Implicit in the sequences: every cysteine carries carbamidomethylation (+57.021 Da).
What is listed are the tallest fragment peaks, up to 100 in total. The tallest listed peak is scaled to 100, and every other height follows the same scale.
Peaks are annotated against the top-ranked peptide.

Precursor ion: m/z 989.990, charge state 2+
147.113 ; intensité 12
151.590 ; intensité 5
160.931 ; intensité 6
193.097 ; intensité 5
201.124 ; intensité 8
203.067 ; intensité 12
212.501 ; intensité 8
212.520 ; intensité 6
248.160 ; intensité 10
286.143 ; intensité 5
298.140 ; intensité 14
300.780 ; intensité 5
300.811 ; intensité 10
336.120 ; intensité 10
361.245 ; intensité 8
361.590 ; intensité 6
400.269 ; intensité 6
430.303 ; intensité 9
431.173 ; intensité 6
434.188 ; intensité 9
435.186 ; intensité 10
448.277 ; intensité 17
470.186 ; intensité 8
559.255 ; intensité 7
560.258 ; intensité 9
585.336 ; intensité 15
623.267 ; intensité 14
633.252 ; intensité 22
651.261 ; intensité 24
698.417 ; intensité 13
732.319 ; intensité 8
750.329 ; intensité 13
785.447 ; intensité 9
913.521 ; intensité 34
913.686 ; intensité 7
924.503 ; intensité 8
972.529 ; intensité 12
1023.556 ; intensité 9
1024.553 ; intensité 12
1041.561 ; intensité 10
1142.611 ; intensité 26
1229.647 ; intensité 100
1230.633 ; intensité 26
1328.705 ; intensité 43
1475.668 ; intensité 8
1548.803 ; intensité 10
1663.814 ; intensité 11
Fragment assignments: {"147.11": "y1 +K", "248.16": "y2 +T", "361.25": "y3 +L", "448.28": "y4 +S", "585.34": "y5 +H", "698.42": "y6 +L", "785.45": "y7 +S", "913.52": "y9 +GA", "1041.56": "y10 +Q", "1142.61": "y11 +T", "1229.65": "y12 +S", "1328.71": "y13 +V", "1548.80": "y15 +GY", "1663.81": "y16 +D", "203.07": "b2 +DS", "431.17": "b4 +LD", "651.26": "b6 +GY", "750.33": "b7 +V", "1023.56": "y10-H2O", "1024.55": "y10-NH3", "298.14": "b3-H2O", "470.19": "b5-H2O", "633.25": "b6-H2O", "732.32": "b7-H2O", "623.27": "a6", "201.12": "internal-SL", "336.12": "internal-DGY", "435.19": "internal-DGYV"}
Best candidate: DSLDGYVSTQGASLHSLTK
P(correct): 99%
PTMs: none
Molecular formula: C84H135N23O32
Matched intensity: 76%
Backbone bonds with an ion: 15 of 18
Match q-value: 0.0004
Protein's organism: Rattus norvegicus
Precursor neutral mass: 1977.965 Da
Order taken from the database: D1-S2, G5-Y6, G11-A12

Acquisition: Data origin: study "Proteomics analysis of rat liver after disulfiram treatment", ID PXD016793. The sample comes from Rattus norvegicus. Sample details: strain: Sprague-Dawley; material: liver; treatment: none (standard diet alone); dose: 0 mg/kg body weight; medium: standard diet; time: 12 weeks. Enzyme: trypsin. Instrument used: Q Exactive. Fragmentation used: HCD.